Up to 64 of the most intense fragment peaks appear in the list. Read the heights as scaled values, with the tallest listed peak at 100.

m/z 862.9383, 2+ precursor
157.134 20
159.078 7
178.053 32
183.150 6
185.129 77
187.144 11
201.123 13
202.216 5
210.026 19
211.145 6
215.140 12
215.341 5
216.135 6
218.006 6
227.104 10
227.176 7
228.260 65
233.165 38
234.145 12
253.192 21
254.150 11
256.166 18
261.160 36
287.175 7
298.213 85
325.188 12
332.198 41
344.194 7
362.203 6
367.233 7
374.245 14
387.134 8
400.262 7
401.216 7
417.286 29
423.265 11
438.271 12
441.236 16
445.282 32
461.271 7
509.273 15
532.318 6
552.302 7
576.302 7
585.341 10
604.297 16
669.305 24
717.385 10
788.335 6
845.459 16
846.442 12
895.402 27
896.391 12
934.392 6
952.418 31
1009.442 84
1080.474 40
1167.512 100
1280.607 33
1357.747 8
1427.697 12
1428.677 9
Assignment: IALFISAGGPEC(cam)FQSK 99%
Modified residues: carbamidomethylation on C12 | Precursor error: +1.0 ppm | Cleavages seen: 12 of 15 | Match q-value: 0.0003 | Precursor neutral mass: 1723.862 Da | Order not shown by the fragments: I1-A2, P10-E11, S15-K16
Fragment assignments:
ion	m/z
a2	157.134
int SA	159.078
b2	185.129
int IS	201.123
y2-H2O	216.135
int PE	227.104
int LF-CO	233.165
y2	234.145
int LF	261.160
b3	298.213
int ALF	332.198
y3-H2O	344.194
y3	362.203
int LFI	374.245
int PEC(cam)	387.134
a4	417.286
b4	445.282
y4	509.273
y5	669.305
y7	895.402
y8	952.418
y9	1009.442
y10	1080.474
y11	1167.512
y12	1280.607

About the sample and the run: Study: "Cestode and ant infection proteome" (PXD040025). Taxonomy: Temnothorax nylanderi. Proteolysis: trypsin. Fragmentation: HCD; instrument: Q Exactive HF.